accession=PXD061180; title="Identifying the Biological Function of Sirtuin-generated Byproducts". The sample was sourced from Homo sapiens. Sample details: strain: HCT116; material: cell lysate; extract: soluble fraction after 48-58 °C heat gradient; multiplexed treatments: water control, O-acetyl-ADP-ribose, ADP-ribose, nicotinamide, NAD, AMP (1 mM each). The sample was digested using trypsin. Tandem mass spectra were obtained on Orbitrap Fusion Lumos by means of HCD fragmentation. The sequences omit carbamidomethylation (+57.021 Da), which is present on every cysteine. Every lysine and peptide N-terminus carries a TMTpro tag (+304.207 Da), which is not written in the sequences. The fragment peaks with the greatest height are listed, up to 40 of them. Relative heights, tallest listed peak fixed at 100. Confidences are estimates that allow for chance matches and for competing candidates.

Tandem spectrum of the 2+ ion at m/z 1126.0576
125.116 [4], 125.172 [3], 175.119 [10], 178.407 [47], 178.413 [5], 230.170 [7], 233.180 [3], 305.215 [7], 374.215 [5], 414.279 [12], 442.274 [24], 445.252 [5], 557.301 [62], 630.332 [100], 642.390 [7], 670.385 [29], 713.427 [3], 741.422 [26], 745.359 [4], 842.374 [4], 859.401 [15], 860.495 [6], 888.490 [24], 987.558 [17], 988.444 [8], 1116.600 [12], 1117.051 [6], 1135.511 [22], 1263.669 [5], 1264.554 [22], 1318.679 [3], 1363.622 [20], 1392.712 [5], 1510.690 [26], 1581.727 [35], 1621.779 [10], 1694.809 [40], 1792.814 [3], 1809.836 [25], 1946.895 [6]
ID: HDIAFVEFENDGQAGAAR [very strong]
Molecular formula: C92[13C]7H148N26[15N]2O32
Calculated mass: 2250.0990 Da
Precursor mass error: +0.7 ppm
Matched intensity: 89%
Bond coverage: 14 of 17
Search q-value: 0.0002
Source protein: U2 small nuclear ribonucleoprotein B'' (SNRPB2, P08579)
Position in protein: 187-204
Protein's organism: Homo sapiens
Peak annotations:
175.119: y1
305.215: cleaved tag
374.215: y4
414.279: a1
442.274: b1
445.252: y5
557.301: b2
630.332: y7
642.390: a3
670.385: b3
713.427: a4
741.422: b4
745.359: y8
842.374: y9-NH3
859.401: y9
860.495: a5
888.490: b5
987.558: b6
988.444: y10
1116.600: b7
1117.051: precursor-H2O^2
1135.511: y11
1263.669: b8
1264.554: y12
1363.622: y13
1392.712: b9
1510.690: y14
1581.727: y15
1621.779: b11
1694.809: y16
1792.814: y17-NH3
1809.836: y17